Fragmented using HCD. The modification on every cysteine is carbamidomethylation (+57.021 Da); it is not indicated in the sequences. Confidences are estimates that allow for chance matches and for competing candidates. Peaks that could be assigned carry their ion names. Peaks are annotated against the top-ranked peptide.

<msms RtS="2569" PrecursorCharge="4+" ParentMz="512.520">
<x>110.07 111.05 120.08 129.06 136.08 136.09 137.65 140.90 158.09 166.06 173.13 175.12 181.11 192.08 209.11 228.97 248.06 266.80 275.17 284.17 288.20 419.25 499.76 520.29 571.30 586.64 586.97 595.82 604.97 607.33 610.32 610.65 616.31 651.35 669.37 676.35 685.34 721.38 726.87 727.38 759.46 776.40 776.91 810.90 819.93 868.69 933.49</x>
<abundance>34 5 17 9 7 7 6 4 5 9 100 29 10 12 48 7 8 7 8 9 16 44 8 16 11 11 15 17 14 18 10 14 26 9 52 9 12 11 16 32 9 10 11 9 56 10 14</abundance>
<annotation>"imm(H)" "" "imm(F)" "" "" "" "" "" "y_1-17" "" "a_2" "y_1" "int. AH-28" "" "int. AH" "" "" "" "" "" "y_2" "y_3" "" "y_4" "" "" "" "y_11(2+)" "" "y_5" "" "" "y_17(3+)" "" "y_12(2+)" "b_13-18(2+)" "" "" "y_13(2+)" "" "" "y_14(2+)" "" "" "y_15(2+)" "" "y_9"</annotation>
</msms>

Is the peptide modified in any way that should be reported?
No.

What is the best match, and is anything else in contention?
SLAHSVDFTRPGTASTMLR
Estimated confidence: very strong, 99%
Not ruled out: none found

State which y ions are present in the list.
y1, y2, y3, y4, y5, y9, y11, y12, y13, y14, y15 and y17.

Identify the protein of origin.
LisH domain-containing protein ARMC9 (ARMC9, Q7Z3E5), residues 281 to 299.

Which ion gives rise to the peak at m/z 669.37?
That peak, m/z 669.37, is y_12(2+): the last 12 residues (FTRPGTASTMLR), charge 2+.